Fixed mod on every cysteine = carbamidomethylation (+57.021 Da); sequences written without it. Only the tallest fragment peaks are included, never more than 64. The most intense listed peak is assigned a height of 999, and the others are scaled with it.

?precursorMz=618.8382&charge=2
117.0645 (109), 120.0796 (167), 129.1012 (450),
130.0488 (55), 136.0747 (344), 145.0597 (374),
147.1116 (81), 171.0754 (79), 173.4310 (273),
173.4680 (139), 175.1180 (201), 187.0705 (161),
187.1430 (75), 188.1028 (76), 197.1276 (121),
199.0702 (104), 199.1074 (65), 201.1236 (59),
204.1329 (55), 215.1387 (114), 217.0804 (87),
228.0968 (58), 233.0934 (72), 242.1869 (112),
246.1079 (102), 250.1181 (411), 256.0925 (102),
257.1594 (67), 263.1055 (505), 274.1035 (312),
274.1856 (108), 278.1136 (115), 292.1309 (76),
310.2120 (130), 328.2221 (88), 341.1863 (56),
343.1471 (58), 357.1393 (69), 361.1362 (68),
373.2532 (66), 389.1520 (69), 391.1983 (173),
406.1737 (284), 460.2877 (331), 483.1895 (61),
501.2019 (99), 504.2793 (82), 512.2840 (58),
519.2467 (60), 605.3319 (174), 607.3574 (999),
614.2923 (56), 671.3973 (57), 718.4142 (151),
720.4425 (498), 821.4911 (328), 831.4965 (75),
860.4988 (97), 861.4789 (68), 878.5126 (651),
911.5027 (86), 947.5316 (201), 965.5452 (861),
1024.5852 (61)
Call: NYQLLTLKPM[Oxidation], 0.70; or NYQLLTLKP[Oxidation]M, 0.25
Positional isomers that this scan does not fully resolve.
Organism: Fusobacterium nucleatum
Peak annotations for the first candidate: 263.1055 y2, 250.1181 a2, 136.0747 imm Y, 406.1737 b3, 605.3319 y5, 391.1983 y3, 718.4142 y6, 310.2120 internal LLT-H2O, 278.1136 b2, 328.2221 internal LLT, 504.2793 y4, 831.4965 y7, 389.1520 b3-NH3, 199.1074 y2-CH4SO, 519.2467 b4

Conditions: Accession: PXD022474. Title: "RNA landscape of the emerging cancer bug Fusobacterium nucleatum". The material is from Fusobacterium nucleatum subsp. nucleatum ATCC 23726. Experimental condition: strain: ATCC 23726. Digested with trypsin. Spectra from Orbitrap Fusion, fragmentation method HCD.